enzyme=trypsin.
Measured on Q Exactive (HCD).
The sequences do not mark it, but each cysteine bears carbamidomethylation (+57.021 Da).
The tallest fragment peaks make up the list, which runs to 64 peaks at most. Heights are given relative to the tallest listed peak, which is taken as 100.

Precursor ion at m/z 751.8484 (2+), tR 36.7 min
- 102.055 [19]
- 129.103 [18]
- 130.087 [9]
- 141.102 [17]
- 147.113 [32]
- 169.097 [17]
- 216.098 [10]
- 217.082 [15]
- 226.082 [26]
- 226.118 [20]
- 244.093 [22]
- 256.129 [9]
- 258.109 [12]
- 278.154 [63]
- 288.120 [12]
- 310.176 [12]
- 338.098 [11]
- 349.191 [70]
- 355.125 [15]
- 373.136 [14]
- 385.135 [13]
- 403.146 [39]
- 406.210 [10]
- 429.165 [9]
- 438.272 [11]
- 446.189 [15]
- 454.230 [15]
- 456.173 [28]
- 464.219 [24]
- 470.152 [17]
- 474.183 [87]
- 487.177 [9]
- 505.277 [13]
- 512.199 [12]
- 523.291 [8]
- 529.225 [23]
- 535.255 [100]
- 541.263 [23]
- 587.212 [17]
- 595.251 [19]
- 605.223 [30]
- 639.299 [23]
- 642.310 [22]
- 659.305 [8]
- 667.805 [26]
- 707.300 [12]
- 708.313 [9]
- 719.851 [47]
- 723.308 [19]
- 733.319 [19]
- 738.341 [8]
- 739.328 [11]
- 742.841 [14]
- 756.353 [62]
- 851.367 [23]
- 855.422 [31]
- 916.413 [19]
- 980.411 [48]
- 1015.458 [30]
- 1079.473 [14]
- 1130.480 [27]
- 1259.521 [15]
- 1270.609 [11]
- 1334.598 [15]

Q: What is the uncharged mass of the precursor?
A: 1501.682 Da, the result of (m/z minus 1.00728) times 2.

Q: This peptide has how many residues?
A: Peptide length = 14 residues.

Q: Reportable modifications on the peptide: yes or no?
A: Yes. The peptide carries the following: oxidation on M12.

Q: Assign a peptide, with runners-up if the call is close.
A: PAGPTVEQQGEM[Oxidation]SR 99%

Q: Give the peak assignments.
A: 102.055 [immonium E], 141.102 [a2], 169.097 [b2], 226.118 [b3], 406.210 [b5-18], 505.277 [b6-18], 523.291 [b6], 595.251 [y5], 639.299 [y11^2], 667.805 [y12^2], 719.851 [precursor-64^2], 723.308 [y6], 742.841 [precursor-18^2], 851.367 [y7], 916.413 [y8-64], 980.411 [y8], 1079.473 [y9], 1270.609 [y12-64], 1334.598 [y12]

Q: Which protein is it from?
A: Delta-1-pyrroline-5-carboxylate synthase (ALDH18A1, A0A8V0X9K4, Gallus gallus), residues 363 to 376.

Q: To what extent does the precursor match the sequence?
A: Expected m/z 751.8488; deviation -0.6 ppm.

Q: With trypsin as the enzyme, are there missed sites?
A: None present.

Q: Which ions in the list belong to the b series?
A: b2, b3 and b6.